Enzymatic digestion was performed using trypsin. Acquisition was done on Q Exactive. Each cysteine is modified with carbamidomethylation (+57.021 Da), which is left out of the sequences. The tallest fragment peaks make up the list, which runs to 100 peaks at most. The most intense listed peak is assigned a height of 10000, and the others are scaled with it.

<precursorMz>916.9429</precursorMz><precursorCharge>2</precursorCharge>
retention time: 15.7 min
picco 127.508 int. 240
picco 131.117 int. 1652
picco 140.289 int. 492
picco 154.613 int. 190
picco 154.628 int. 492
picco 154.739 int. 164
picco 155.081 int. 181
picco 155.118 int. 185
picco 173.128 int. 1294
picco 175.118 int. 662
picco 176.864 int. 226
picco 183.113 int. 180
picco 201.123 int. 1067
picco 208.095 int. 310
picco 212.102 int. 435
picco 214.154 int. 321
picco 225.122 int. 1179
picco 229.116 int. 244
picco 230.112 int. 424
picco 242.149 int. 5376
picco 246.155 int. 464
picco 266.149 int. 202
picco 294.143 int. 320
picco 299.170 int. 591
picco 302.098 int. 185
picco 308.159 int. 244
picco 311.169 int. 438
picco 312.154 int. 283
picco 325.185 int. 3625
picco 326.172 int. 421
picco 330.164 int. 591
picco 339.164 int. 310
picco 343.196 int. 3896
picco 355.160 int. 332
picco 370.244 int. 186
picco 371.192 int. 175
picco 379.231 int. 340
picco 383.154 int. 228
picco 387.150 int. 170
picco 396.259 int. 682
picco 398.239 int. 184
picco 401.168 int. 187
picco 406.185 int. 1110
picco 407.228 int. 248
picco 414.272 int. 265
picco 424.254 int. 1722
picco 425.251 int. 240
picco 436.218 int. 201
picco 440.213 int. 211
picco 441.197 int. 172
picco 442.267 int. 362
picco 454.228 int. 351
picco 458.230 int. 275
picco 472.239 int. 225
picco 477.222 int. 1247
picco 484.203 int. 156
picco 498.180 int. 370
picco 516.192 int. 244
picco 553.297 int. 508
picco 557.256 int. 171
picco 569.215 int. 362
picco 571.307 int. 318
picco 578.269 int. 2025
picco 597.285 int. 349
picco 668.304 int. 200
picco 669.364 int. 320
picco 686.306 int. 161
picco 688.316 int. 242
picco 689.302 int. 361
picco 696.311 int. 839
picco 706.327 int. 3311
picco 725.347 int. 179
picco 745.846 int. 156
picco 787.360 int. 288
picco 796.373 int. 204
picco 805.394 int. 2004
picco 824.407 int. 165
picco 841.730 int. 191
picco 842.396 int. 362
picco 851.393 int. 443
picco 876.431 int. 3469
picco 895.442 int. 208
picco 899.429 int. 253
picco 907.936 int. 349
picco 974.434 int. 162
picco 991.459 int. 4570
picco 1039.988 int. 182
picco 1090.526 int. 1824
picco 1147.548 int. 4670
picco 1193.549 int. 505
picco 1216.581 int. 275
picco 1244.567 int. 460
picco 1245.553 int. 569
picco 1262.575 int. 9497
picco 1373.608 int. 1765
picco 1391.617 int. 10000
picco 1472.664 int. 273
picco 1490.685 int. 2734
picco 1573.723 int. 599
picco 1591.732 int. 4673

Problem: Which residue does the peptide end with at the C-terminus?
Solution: Arginine, R.

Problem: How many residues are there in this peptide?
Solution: The peptide has 17 residues.

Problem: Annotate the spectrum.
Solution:
  173.128 int. TV-CO
  175.118 y1
  183.113 int. TV-H2O
  201.123 int. TV
  212.102 int. QT-H2O
  214.154 a2
  225.122 b2-NH3
  229.116 int. VE
  230.112 int. QT
  242.149 b2
  246.155 y2
  299.170 int. AVQ
  302.098 int. EDG
  312.154 int. TVE-H2O
  325.185 b3-H2O
  326.172 b3-NH3
  330.164 int. TVE
  343.196 b3
  387.150 int. DGVD
  401.168 int. VEDG
  406.185 y3
  414.272 a4
  424.254 b4-H2O
  442.267 b4
  477.222 y4
  553.297 b5-H2O
  571.307 b5
  578.269 y5
  688.316 y6-H2O
  689.302 y6-NH3
  696.311 y13^2
  706.327 y6
  725.347 b7-H2O
  745.846 y14^2
  787.360 y15-H2O^2
  796.373 y15^2
  805.394 y7
  824.407 b8-H2O
  851.393 y16-H2O^2
  876.431 y8
  907.936 p-H2O^2
  974.434 y9-NH3
  991.459 y9
  1090.526 y10
  1147.548 y11
  1244.567 y12-H2O
  1245.553 y12-NH3
  1262.575 y12
  1373.608 y13-H2O
  1391.617 y13
  1472.664 y14-H2O
  1490.685 y14
  1573.723 y15-H2O
  1591.732 y15

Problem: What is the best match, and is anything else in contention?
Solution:
1. LQTVEDGVDAVQTACAR - 0.99